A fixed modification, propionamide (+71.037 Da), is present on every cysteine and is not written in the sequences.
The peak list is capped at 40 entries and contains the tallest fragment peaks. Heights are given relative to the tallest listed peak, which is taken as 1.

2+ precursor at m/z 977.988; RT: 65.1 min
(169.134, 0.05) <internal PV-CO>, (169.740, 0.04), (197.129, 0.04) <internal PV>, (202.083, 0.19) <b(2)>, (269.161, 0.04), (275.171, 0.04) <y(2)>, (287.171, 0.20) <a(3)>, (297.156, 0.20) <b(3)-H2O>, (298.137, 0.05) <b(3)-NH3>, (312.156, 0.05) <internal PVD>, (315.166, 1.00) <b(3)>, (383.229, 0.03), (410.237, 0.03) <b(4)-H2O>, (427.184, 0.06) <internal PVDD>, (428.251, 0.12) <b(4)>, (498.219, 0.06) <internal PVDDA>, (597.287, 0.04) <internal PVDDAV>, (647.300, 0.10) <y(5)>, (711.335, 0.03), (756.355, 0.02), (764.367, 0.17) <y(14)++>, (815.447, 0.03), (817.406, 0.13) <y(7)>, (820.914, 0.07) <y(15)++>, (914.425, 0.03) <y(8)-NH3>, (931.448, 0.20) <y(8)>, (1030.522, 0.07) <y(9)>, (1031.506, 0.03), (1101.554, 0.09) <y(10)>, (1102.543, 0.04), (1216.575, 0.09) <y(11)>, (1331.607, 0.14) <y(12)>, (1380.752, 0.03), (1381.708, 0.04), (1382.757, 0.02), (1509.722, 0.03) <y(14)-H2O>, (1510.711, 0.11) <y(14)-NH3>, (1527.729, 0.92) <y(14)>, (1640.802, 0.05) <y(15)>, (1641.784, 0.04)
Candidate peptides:
#1 NSLLPVDDAVNGLNEEQK (secure)
Intensity explained: 92%
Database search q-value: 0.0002
Cleavage: one end was not made by the enzyme
Order not fixed by the main ion series: N1-S2, P5-V6, G12-L13, N14-E16, Q17-K18

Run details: The sample was taken from Bos taurus. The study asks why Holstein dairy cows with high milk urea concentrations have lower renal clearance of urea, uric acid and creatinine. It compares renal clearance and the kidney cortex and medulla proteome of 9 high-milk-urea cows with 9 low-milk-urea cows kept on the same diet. Sample conditions: strain: German Holstein; material: kidney cortex and medulla; medium: total mixed ration, 15% crude protein. Digested with trypsin. For these measurements the instrument was Q Exactive HF.